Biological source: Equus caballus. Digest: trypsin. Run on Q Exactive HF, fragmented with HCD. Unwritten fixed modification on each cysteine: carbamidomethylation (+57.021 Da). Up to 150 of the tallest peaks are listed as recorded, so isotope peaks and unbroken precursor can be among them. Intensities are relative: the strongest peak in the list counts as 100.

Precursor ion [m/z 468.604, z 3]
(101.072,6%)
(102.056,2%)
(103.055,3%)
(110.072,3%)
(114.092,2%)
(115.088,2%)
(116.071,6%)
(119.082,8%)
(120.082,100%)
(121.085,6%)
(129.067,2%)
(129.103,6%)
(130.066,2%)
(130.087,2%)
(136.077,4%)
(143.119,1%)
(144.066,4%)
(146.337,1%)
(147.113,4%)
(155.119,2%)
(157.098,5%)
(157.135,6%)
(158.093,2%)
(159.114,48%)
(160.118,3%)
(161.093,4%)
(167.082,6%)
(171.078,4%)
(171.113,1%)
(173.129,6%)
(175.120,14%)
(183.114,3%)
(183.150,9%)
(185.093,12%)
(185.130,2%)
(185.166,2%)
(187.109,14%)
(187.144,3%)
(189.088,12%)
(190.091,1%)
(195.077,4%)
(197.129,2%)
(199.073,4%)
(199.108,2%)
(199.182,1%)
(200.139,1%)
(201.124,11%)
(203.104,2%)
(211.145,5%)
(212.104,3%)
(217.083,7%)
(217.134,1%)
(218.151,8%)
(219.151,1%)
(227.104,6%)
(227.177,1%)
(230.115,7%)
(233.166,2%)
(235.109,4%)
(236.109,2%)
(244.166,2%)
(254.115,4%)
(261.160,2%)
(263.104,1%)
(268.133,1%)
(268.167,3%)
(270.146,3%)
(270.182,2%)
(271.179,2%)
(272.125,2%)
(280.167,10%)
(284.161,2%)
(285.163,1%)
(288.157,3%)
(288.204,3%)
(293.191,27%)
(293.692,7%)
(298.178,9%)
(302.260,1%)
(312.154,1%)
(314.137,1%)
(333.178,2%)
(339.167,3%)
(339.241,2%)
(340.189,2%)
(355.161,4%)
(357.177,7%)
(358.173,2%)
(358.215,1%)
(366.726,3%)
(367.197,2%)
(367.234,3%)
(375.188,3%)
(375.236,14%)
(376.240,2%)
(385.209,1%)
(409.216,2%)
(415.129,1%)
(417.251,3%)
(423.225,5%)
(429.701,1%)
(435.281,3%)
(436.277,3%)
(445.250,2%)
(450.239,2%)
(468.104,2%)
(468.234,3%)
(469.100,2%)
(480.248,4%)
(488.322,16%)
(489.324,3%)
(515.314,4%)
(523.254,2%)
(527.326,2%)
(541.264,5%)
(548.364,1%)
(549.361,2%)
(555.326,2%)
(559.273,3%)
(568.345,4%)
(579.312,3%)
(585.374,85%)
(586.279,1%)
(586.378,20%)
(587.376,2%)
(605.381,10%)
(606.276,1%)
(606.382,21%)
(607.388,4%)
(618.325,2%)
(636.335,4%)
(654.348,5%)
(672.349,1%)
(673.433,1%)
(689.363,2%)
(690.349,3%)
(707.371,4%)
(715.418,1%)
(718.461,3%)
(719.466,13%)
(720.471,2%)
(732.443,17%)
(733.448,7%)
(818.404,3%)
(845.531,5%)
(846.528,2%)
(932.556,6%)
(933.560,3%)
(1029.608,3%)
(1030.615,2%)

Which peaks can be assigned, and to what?
ion	m/z
y1 +R	175.120
y2 +L	288.204
y3 +S	375.236
y4 +L	488.322
y5 +P	585.374
y5²⁺	293.191
y6 +F	732.443
y6²⁺	366.726
y7 +I	845.531
y8 +S	932.556
y9 +P	1029.608
y9²⁺	515.314
b2 +SV	187.109
b3 +T	288.157
b4 +S	375.188
b6 +PS	559.273
y1-NH3	158.093
y2-NH3	271.179
y5-NH3	568.345
y6-NH3	715.418
b3-H2O	270.146
b4-H2O	357.177
b6-H2O	541.264
b7-H2O	654.348
a2	159.114
int. SP-CO	157.098
int. TS-CO	161.093
int. SP-H2O	167.082
int. TS-H2O	171.078
int. VT-CO	173.129
int. VT-H2O	183.114
int. PL-CO	183.150
int. SP	185.093
int. TS	189.088
int. VT	201.124
int. PL	211.145
int. IF-CO	233.166
int. SPS-H2O	254.115
int. IF	261.160
int. SPS	272.125
int. PSI-H2O	280.167
int. PSI	298.178
int. IFP	358.215
int. VTSP	385.209
imm(F)	120.082
imm(F) iso1	121.085
a2 iso1	160.118
int. TS iso1	190.091
y5²⁺ iso1	293.692
y3 iso1	376.240
y4 iso1	489.324
y5 iso1	586.378
y5 iso2	587.376
y6 iso1	733.448
y7 iso1	846.528
y8 iso1	933.560
y9 iso1	1030.615

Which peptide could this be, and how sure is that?
SVTSPSIFPLSLR
Chance of being right: 0.99

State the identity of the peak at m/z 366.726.
The ion y6²⁺ gives the peak at m/z 366.726; it corresponds to the last 6 residues (FPLSLR), charge 2+.

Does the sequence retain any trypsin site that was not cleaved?
None.

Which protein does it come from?
Ig-like domain-containing protein (A0A9L0SDG9), residues 43 to 55; number of other genes with the same peptide: 8.